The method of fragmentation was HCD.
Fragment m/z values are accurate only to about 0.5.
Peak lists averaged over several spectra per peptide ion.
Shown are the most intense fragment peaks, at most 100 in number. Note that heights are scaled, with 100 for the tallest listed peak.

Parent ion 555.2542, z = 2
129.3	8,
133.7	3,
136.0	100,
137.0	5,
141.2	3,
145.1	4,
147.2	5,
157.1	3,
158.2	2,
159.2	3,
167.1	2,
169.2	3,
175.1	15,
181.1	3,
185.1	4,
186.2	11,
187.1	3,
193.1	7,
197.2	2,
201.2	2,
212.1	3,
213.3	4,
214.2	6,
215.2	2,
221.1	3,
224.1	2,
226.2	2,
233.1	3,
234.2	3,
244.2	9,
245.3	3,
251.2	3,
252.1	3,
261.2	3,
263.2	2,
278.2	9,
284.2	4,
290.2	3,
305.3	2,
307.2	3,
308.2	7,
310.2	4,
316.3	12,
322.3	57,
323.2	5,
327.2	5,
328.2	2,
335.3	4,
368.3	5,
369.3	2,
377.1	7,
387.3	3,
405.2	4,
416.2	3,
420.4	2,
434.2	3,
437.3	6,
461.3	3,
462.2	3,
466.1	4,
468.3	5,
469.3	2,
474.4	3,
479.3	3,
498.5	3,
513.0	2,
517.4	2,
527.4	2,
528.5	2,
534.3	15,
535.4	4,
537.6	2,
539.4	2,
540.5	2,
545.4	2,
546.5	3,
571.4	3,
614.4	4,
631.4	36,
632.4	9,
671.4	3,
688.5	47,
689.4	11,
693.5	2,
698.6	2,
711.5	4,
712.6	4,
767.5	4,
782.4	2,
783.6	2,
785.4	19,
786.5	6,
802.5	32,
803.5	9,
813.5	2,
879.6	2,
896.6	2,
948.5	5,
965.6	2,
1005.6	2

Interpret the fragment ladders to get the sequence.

From precursor m/z 555.2542 and charge 2+, the neutral mass comes to 1108.494 Da.

Starting from water plus a proton (19.018), the y series reads from the C-terminus:
y1 175.1: +156.1 = R
y2 322.3: +147.2 = F
y3 437.3: +115.0 = D
y4 534.3: +97.0 = P
y5 631.4: +97.1 = P
y6 688.5: +57.1 = G
y7 802.5: +114.0 = N
y8 965.6: +163.1 = Y
From the last y ion up to MH+: 143.9 = a gap that fits G + S (order open)

Reading from the N-terminal end, the b series starts at a proton (1.007):
b2 145.1: +144.1 = a gap that fits G + S (order open)
b3 308.2: +163.1 = Y
b5 479.3: +171.1 = a gap that fits G + N (order open)

What the steps support is [144.1]YNGPPDFR; they leave the rest open.

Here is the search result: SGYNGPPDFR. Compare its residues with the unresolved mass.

SG accounts for the 144.1 gap (calc. 144.053).
Calculated mass 1108.494 Da; observed 1108.494 Da.

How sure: very high
Peaks accounted for: y1+ (175.1), y2+ (322.3), y3+ (437.3), y4+ (534.3), y5+ (631.4), y5++ (316.3), y6+ (688.5), y7+ (802.5), y8+ (965.6), b2+ (145.1), b3+ (308.2), b5+ (479.3), y2-NH3+ (305.3), y7-NH3+ (785.4), y8-NH3+ (948.5), b3-H2O+ (290.2), b4-NH3+ (405.2), b5-H2O+ (461.3), immonium Y (136.0), y4+ iso1 (535.4), y5+ iso1 (632.4), y6+ iso1 (689.4), y7-NH3+ iso1 (786.5), y7+ iso1 (803.5)